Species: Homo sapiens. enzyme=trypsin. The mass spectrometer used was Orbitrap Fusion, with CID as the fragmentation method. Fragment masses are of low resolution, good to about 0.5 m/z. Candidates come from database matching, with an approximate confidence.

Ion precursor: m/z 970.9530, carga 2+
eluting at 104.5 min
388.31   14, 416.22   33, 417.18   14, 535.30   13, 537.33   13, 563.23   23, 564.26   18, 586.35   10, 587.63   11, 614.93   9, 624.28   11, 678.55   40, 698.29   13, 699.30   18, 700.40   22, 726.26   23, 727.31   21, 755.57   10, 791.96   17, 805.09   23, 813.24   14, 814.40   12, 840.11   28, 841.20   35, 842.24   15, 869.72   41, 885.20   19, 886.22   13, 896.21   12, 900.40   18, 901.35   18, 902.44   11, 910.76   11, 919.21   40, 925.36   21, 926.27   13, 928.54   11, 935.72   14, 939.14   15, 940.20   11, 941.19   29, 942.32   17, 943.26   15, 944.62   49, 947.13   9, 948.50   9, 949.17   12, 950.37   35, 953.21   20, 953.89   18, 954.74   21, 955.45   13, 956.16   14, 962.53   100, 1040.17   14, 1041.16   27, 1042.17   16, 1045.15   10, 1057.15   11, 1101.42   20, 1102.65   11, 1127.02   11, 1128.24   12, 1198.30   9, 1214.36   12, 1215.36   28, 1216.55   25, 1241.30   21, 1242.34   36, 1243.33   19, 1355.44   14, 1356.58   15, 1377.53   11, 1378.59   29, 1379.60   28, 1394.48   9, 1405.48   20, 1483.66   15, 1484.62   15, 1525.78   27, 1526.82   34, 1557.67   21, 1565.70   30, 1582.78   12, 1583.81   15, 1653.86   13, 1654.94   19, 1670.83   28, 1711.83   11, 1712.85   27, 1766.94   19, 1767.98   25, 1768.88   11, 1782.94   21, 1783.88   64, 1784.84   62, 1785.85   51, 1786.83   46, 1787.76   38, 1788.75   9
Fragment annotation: b2 = 537.33 | b3 = 700.40 | b12 = 1766.94 | b12 M+1 = 1767.98
Call: [TMT6plex]-FC[Carbamidomethyl]YGQC[Carbamidomethyl]NSFYIPR, 0.90
Elemental formula: C85[13C]4H126N21[15N]O23S2; Precursor mass error: +0.1 ppm; Observed mass: 1939.891 Da